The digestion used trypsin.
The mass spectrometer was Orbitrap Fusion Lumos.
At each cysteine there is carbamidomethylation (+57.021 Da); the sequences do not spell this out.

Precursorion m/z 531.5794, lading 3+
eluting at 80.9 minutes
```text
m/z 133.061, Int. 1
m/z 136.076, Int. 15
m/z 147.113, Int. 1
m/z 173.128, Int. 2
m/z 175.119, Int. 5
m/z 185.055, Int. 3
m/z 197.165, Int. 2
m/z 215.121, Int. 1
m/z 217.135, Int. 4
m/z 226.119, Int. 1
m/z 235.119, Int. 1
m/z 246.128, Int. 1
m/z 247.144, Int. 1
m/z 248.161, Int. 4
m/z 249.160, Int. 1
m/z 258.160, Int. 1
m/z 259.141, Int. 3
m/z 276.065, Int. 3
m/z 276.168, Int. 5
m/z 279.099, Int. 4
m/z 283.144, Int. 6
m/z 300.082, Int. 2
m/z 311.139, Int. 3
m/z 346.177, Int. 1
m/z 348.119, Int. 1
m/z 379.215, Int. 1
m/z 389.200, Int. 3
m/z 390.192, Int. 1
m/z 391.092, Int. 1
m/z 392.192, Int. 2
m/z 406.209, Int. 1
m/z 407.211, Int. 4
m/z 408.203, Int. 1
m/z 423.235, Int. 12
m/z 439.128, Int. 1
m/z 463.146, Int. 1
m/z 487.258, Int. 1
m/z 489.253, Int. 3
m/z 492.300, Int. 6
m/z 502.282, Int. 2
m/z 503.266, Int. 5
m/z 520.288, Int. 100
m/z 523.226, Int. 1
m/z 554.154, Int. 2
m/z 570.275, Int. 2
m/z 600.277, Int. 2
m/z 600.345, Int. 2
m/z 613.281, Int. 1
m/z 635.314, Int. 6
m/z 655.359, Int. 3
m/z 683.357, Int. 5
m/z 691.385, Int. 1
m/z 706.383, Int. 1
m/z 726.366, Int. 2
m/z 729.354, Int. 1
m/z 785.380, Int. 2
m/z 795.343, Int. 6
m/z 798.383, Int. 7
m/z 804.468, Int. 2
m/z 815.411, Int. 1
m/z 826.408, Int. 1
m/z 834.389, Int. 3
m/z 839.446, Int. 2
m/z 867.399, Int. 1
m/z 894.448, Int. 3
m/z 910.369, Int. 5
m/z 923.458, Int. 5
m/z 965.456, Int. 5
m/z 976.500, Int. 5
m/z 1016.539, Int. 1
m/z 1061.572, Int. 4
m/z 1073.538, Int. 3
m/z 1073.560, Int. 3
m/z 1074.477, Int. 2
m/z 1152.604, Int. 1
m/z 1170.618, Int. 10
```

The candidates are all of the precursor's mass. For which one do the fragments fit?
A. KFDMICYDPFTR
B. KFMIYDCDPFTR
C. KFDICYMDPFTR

KFMIYDCDPFTR, labeled B. Count of matched b and y ions: 7 for A, 10 for B and 5 for C.

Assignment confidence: very high
Fragment annotation: 136.076: immonium Y, 175.119: y1, 258.160: b2-H2O, 259.141: b2-NH3, 276.065: internal DC, 276.168: b2, 279.099: internal YD, 346.177: internal PFT, 379.215: a3, 389.200: b3-H2O, 391.092: internal DCD, 406.209: y3-NH3, 407.211: b3, 423.235: y3, 439.128: internal YDC, 492.300: a4, 502.282: b4-H2O, 503.266: b4-NH3, 520.288: b4, 554.154: internal YDCD, 635.314: y5, 655.359: a5, 683.357: b5, 795.343: y6, 798.383: b6, 910.369: y7